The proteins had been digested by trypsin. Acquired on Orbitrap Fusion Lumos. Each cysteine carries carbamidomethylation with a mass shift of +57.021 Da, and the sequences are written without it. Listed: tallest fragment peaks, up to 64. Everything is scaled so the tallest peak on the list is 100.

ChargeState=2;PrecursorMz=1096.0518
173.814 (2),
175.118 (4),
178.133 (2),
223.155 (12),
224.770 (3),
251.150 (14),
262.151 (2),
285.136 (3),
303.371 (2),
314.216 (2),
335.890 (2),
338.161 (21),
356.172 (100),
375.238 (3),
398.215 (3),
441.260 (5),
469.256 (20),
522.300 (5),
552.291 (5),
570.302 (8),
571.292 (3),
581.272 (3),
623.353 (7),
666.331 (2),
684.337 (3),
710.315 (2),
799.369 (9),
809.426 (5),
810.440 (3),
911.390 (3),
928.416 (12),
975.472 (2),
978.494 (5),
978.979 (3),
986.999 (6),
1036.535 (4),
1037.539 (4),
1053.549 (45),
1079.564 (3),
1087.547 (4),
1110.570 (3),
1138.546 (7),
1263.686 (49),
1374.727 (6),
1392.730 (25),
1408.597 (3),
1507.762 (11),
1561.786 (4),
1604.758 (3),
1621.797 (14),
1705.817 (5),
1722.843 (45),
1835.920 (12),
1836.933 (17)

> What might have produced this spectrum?
AFHITNDEPIPFWTFLSR (99%)

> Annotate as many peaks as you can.
175.118: y1
223.155: HI-CO internal
251.150: HI internal
262.151: y2
285.136: FH internal
338.161: b3-H2O
356.172: b3
375.238: y3
398.215: FHI internal
441.260: a4
469.256: b4
522.300: y4
552.291: b5-H2O
570.302: b5
623.353: y5
666.331: b6-H2O
684.337: b6
799.369: b7
809.426: y6
911.390: b8-NH3
928.416: b8
978.494: y16-NH3++
986.999: y16++
1053.549: y8
1087.547: precursor-NH3++
1138.546: b10
1263.686: y10
1374.727: y11-H2O
1392.730: y11
1507.762: y12
1604.758: y13-NH3
1621.797: y13
1705.817: y14-NH3
1722.843: y14
1835.920: y15
1836.933: y15 13C

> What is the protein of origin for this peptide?
Sterol-4-alpha-carboxylate 3-dehydrogenase, decarboxylating (NSDHL, Q15738), residues 264 to 281.

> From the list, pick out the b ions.
b3, b4, b5, b6, b7, b8 and b10.